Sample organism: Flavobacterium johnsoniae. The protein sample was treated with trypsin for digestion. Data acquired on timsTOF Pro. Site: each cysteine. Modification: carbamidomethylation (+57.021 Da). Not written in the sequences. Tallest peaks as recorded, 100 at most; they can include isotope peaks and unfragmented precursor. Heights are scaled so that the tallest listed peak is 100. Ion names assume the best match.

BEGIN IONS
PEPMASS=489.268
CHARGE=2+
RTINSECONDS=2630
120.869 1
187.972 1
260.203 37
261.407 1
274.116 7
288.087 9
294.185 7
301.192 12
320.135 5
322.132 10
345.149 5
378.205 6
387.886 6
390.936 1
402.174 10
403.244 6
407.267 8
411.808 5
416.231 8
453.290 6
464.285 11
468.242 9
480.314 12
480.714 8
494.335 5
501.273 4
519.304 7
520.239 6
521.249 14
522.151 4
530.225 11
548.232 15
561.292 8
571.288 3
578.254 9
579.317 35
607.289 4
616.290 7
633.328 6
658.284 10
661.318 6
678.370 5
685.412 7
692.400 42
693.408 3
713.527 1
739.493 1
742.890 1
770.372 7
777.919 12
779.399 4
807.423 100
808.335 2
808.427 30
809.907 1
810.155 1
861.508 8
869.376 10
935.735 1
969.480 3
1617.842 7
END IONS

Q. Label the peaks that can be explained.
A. 807.423: y7+, 692.400: y6+, 579.317: y5+, 808.427: y7+ isotope, 464.285: y4+, 407.267: y3+, 693.408: y6+ isotope

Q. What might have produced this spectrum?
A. {"GLDLDGFIK": "99%"}

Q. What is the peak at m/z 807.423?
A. m/z 807.423 represents y7+, namely the last 7 residues (DLDGFIK), charge 1+.

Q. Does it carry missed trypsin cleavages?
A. There are none.

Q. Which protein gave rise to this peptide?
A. AsmA protein (SAMN05444388_101386, A0A1M5GF48), residues 529 to 537; it is shared, with other genes numbering 1.

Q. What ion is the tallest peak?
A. The peak at m/z 807.423 belongs to y7+, i.e. the last 7 residues (DLDGFIK), charge 1+.